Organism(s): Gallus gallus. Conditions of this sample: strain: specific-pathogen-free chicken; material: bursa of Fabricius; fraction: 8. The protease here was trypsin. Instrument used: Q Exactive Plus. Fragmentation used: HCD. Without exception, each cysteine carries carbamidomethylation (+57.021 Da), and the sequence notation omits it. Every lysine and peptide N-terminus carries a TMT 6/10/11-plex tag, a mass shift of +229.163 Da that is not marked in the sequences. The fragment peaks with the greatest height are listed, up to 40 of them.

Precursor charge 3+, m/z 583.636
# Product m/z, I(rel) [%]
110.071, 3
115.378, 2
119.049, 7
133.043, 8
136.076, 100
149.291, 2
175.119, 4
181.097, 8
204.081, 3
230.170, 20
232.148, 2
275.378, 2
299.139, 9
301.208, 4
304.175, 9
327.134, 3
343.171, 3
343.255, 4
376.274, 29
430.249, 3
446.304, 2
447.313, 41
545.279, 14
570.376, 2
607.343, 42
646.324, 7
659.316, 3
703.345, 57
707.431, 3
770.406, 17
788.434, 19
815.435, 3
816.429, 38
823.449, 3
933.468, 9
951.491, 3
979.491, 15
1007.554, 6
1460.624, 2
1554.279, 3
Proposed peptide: AEDTGIYYCAK
Confidence: 99%
Alternative assignments: -
Chemical formula: C72[13C]8H123N15[15N]2O24S | Calculated mass: 1747.8857 Da | Share of listed intensity explained: 87% | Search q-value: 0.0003 | Residues whose order the peaks leave open: none
Identified fragments: immonium Y 136.076 | b5 703.345 | y3 607.343 | y2 447.313 | b6 816.429 | y1 376.274 | intact tag 230.170 | a6 788.434 | y4 770.406 | b7 979.491 | b3 545.279 | y3^2 304.175 | int. YY-28 299.139 | y5 933.468 | immonium C(cam) 133.043 | b4 646.324 | b1 301.208 | a7 951.491 | b2 430.249 | int. YY 327.134